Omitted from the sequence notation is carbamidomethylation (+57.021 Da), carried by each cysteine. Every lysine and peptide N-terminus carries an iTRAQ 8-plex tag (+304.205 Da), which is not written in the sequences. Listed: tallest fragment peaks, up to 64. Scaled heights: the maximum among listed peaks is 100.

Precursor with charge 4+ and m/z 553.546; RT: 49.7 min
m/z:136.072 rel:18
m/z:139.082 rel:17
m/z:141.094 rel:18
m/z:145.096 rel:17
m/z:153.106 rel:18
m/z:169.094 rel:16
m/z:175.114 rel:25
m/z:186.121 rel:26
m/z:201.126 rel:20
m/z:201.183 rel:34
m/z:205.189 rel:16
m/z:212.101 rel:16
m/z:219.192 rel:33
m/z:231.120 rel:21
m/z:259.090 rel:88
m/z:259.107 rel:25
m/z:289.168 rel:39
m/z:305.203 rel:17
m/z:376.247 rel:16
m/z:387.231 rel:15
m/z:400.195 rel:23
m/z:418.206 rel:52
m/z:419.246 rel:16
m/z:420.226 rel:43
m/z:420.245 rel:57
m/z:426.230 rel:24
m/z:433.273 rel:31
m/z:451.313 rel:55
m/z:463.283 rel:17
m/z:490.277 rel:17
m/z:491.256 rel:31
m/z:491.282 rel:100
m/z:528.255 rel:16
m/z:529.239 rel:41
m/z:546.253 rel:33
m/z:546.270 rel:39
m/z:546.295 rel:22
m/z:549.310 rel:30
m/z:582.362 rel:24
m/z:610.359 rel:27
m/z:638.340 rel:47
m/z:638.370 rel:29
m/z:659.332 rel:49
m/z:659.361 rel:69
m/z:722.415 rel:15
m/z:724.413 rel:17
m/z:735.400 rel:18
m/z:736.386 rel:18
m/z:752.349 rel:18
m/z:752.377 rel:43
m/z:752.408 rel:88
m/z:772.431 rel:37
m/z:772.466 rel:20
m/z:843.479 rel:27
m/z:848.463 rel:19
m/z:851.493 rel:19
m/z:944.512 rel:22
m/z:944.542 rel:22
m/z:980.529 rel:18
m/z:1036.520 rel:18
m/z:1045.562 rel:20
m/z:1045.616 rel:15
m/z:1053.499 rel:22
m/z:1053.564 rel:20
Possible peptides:
1. DAFNVSDLTTALIQENR | 99%
Modified residues: only the fixed ones; Explained intensity: 31%; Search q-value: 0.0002; Observed mass: 2210.155 Da; Stretches of unproven order: V5-D7, E15-R17
Peak identities:
m/z 418.206: y3 +ENR
m/z 546.270: y4 +Q
m/z 772.431: y6 +LI
m/z 843.479: y7 +A
m/z 944.512: y8 +T
m/z 1045.562: y9 +T
m/z 420.245: b1 +D
m/z 491.282: b2 +A
m/z 638.340: b3 +F
m/z 752.377: b4 +N
m/z 1053.499: b7 +VSD
m/z 400.195: y3-H2O
m/z 528.255: y4-H2O
m/z 529.239: y4-NH3
m/z 463.283: a2
m/z 610.359: a3

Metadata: The sample analysed here came from Arachis hypogaea. The sample: run type: fraction series; material: shell; extract: high-pH reversed-phase peptide fraction; itraq channels: mixed treatment conditions. Peptides were generated by digestion with trypsin. The instrument used was TripleTOF 5600.